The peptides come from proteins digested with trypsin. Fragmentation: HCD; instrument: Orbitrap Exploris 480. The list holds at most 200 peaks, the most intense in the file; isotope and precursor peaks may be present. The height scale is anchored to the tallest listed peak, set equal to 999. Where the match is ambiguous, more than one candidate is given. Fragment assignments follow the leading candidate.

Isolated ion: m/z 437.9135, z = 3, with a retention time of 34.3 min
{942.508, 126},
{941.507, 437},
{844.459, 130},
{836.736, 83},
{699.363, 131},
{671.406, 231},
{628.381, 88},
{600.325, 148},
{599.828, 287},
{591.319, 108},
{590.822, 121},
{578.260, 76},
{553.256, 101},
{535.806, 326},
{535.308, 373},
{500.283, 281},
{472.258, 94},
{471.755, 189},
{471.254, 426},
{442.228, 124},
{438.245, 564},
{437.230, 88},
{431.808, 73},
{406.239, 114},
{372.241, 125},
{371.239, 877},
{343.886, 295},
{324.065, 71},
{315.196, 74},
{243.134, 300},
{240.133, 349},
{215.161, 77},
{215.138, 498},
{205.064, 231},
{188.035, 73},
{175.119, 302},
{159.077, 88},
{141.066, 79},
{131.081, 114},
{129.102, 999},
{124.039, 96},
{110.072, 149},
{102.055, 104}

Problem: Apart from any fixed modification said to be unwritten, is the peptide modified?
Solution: No, none to report.

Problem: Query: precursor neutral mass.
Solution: 1310.719 Da, from (m/z − 1.00728) × 3.

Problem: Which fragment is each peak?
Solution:
E immonium 102.055
y1 175.119
a2 215.138
b2 243.134
y3 371.239
y3 isotope 372.241
int EKPS 442.228
b8²⁺ 471.254
b8²⁺ isotope 471.755
b8²⁺ 2nd isotope 472.258
y4 500.283
y9²⁺ 535.308
y9²⁺ isotope 535.806
y10-H2O²⁺ 590.822
y10-H2O²⁺ isotope 591.319
y10²⁺ 599.828
y10²⁺ isotope 600.325
y5 628.381
y7 844.459
b8 941.507
b8 isotope 942.508

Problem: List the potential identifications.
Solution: LEKPSEKEPVR
P(correct): 99%
Lower-ranked matches: none in contention

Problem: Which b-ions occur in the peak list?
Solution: b2 and b8.

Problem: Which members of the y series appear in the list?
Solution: y1, y3, y4, y5, y7, y9 and y10.

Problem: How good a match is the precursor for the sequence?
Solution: The expected m/z is 437.9137, making the error -0.6 ppm.

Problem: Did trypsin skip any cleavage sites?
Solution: 1 missed, following K7.